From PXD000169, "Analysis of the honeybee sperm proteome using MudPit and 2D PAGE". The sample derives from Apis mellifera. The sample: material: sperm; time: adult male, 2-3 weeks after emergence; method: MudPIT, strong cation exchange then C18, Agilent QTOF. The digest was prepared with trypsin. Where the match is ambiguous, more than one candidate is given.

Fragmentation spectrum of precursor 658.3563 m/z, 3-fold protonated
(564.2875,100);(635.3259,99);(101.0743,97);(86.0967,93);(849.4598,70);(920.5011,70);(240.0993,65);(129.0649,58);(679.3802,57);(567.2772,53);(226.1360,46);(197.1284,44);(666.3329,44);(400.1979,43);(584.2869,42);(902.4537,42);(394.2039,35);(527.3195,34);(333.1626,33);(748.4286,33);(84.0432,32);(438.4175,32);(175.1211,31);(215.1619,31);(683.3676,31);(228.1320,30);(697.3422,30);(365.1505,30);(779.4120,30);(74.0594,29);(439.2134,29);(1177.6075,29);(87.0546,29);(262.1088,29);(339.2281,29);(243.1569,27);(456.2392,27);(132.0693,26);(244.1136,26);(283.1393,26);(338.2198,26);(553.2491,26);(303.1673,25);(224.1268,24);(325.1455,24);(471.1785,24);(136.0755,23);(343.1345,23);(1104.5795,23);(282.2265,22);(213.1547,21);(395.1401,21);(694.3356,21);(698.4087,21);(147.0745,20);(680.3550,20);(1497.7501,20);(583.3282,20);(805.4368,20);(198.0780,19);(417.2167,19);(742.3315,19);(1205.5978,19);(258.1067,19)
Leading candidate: QIINDLVEQATIAFNQR
Estimated probability: 99%
Lower-ranked matches: n/a
PTMs: none
Monoisotopic mass: 1972.0378 Da
Precursor mass error: +4.7 ppm
Explained intensity: 54%
From protein: Coiled-coil domain-containing protein 63-like (LOC410850, A0A7M7R528)
Organism: Apis mellifera
Observed mass: 1972.047 Da
Matched peaks: 74.0594: Imm-T; 84.0432: Imm-E-H2O; 86.0967: Imm-L/I; 87.0546: Imm-N; 101.0743: a1; 175.1211: y1; 228.1320: int(IN); 240.0993: int(EQ-H2O); 258.1067: int(EQ); 303.1673: y2; 338.2198: b3-NH3; 400.1979: y3-NH3; 417.2167: y3; 456.2392: int(IIND); 564.2875: y4; 567.2772: b5-NH3; 584.2869: b5; 635.3259: y5; 679.3802: b6-H2O; 680.3550: b6-NH3; 748.4286: y6; 779.4120: b7-NH3; 849.4598: y7; 902.4537: y8-H2O; 920.5011: y8; 1177.6075: y10